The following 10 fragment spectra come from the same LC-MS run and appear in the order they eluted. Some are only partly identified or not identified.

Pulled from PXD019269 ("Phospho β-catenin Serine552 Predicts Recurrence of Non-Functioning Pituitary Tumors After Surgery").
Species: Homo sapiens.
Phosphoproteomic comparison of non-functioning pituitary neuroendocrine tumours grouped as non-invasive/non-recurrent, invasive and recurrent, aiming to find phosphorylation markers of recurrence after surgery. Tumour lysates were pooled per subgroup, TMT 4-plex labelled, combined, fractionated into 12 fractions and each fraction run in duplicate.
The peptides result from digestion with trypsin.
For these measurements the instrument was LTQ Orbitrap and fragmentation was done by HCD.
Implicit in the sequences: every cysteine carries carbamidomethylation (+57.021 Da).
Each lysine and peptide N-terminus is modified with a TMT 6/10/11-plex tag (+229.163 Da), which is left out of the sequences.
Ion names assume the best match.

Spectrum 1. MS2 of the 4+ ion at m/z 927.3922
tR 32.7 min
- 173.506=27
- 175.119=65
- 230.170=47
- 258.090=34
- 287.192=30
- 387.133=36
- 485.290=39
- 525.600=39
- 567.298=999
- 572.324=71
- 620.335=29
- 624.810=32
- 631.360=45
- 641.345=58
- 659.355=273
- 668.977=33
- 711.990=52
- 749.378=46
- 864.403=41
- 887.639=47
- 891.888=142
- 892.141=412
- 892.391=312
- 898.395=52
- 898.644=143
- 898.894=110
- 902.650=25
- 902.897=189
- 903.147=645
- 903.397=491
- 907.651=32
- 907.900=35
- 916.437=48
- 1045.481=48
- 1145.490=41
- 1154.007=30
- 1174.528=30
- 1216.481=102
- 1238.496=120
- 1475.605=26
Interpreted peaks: y1 +R 175.119; y6 620.335; y7 +E 749.378; y8 +D 864.403; y10²⁺ +LR 567.298; y11²⁺ +D 624.810; b1 +G 287.192; b3 +PT 485.290; b4 +S 572.324; b5 +S 659.355; b7 +PC 916.437; b8 +E 1045.481; b9 +E 1174.528; b12 +EGD 1475.605; b5-H2O 641.345; b21-H3PO4²⁺ 1238.496; a5 631.360; precursor-H3PO4⁴⁺ 902.897; internal PC 258.090; internal PCE 387.133; cleaved tag 230.170; precursor-H3PO4⁴⁺ iso1 903.147; precursor-H3PO4⁴⁺ iso2 903.397
Peptide call: GPTSSPCEEEGDEGEEDRTS(+79.97)DLRDEASSVTR
Estimated probability: 55%
Runners-up: GPTSSPCEEEGDEGEEDRT(+79.97)SDLRDEASSVTR, 30%
Same sequence; the site is what is uncertain.
Neutral mass: 3705.540 Da

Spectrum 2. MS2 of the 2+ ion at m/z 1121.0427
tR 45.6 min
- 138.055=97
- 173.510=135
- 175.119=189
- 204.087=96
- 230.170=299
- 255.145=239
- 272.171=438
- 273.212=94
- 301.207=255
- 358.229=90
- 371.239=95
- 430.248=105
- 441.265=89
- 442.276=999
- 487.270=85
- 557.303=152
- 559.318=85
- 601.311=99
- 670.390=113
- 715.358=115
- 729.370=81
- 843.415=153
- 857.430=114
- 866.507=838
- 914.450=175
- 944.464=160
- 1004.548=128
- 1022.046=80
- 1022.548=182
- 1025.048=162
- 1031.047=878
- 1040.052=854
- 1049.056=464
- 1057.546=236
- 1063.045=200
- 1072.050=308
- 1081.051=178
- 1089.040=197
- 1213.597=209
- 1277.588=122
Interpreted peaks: y1 +R 175.119; y2 +P 272.171; y3 +V 371.239; y4 +A 442.276; y5 +D 557.303; y6 +L 670.390; y8 +PV 866.507; b1 +A 301.207; b2 +G 358.229; y2-NH3 255.145; b3-CH4SO 441.265; b6-CH4SO 729.370; b7-CH4SO 857.430; b8-CH4SO 944.464; b9-CH4SO 1057.546; b11-H3PO4 1277.588; a1 273.212; precursor-H3PO4²⁺ 1072.050; precursor-CH4SO²⁺ 1089.040; cleaved tag 230.170
Peptide call: AGM(+15.99)SSNQSISS(+79.97)PVLDAVPR
Estimated probability: 60%
Runners-up: AGM(+15.99)S(+79.97)SNQSISSPVLDAVPR, 15%; AGM(+15.99)SSNQSIS(+79.97)SPVLDAVPR, 10%; AGM(+15.99)SS(+79.97)NQSISSPVLDAVPR, 10%
Same sequence; the site is what is uncertain.
Neutral mass: 2240.071 Da

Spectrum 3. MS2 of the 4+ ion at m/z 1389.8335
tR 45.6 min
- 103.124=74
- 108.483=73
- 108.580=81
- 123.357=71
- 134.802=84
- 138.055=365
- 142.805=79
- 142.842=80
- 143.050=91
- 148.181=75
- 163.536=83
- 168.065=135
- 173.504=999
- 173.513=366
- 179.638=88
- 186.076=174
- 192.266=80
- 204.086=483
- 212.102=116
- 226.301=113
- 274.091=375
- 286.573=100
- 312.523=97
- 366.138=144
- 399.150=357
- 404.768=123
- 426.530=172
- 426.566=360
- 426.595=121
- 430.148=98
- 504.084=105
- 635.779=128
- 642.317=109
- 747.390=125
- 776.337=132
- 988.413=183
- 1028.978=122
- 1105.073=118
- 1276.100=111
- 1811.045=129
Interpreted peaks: none made
Peptide call: none found
Neutral mass: 5555.305 Da

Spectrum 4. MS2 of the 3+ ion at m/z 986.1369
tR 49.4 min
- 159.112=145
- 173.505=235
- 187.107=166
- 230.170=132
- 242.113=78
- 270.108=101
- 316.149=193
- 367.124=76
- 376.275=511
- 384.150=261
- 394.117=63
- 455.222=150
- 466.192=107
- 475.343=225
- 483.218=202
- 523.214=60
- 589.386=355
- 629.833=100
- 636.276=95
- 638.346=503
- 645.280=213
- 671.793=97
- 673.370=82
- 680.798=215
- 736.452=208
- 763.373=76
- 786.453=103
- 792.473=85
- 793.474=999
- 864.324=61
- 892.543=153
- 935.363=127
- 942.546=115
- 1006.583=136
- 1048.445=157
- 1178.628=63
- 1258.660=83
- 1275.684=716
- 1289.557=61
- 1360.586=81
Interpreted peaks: none made
Peptide call: none found
Neutral mass: 2955.389 Da

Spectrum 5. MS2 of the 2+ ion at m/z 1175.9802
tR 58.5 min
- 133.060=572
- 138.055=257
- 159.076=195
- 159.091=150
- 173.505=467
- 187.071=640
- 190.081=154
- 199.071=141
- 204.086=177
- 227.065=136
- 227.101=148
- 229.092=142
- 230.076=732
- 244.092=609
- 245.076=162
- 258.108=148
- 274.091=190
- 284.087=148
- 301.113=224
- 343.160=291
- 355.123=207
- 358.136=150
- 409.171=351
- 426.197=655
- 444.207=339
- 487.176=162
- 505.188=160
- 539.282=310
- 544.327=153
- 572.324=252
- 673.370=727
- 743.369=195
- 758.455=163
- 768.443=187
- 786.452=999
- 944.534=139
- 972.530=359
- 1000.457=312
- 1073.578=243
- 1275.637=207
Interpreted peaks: none made
Peptide call: unknown
Neutral mass: 2349.946 Da
Several fragments fit a peptide of similar m/z: DNLTLWTSDQQDEEAGEGN (2+), giving y1 133.060; y2 190.081; b3 572.324; b4 673.370; b5 786.452; b6 972.530; b7 1073.578; b9 1275.637

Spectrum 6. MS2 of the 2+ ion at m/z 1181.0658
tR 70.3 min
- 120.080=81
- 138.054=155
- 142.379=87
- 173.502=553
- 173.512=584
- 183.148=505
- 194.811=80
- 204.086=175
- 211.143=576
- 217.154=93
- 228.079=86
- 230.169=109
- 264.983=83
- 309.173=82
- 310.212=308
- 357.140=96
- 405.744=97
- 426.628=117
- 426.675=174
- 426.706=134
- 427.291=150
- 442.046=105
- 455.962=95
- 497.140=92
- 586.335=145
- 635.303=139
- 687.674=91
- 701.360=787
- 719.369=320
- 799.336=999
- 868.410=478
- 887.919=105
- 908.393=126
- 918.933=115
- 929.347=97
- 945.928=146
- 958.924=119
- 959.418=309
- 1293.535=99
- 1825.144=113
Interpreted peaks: y2 +VV 217.154; y4 +PI 427.291; b4 719.369; b3-H2O 586.335; b4-H2O 701.360; b14-H3PO4²⁺ 868.410; b14-H2O²⁺ 908.393; b15-H3PO4²⁺ 918.933; b15-H2O²⁺ 958.924; b15-NH3²⁺ 959.418; internal PIV 310.212; imm. F 120.080; cleaved tag 230.169
Peptide call: RMSDPESVSSVFS(+79.97)DTPIVV
Estimated probability: 30%
Runners-up: RMS(+79.97)DPESVSSVFSDTPIVV, 15%; RMSDPESVSS(+79.97)VFSDTPIVV, 5%
Same sequence; the site is what is uncertain.
Neutral mass: 2360.117 Da

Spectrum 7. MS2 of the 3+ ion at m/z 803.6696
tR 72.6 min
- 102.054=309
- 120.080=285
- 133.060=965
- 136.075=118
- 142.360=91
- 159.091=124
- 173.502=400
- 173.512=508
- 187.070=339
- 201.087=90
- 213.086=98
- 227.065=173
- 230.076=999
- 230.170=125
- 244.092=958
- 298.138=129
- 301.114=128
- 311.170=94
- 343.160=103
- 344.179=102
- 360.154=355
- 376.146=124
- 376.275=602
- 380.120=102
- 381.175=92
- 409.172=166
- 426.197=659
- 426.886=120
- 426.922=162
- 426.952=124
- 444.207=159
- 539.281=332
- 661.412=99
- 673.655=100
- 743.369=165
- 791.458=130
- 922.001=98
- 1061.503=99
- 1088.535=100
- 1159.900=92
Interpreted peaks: none made
Peptide call: no confident match
Neutral mass: 2407.987 Da

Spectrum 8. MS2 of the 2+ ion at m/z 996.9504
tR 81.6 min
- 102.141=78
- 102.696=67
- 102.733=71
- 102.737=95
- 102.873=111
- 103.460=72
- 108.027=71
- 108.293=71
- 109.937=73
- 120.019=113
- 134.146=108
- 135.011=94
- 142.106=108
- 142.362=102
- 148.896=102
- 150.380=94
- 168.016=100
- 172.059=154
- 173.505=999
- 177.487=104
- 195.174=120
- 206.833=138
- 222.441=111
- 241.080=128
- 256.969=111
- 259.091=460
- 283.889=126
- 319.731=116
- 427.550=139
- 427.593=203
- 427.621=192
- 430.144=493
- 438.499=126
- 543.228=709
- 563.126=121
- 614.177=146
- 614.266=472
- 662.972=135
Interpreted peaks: none made
Peptide call: unidentified
Neutral mass: 1991.886 Da

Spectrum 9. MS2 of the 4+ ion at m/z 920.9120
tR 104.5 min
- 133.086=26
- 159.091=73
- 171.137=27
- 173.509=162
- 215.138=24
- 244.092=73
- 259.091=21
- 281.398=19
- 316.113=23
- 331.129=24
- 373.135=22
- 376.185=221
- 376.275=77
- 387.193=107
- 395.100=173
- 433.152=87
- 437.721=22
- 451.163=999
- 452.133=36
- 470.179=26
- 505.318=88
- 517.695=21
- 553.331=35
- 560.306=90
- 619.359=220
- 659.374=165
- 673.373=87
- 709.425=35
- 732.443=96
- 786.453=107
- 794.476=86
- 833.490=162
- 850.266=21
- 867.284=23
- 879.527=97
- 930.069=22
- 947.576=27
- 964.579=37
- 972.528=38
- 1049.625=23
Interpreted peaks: none made
Peptide call: no peptide assigned
Neutral mass: 3679.619 Da

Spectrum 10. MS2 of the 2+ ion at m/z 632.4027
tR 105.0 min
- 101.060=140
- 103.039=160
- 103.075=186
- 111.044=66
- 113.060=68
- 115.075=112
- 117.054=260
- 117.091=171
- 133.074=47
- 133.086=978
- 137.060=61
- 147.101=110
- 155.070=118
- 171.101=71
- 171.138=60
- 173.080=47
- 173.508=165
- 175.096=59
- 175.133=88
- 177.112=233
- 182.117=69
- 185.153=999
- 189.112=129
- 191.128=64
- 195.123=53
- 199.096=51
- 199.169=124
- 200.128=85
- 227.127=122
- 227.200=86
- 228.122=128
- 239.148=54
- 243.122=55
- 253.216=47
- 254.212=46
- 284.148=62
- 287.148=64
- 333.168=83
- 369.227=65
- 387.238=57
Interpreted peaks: none made
Peptide call: unknown
Neutral mass: 1262.791 Da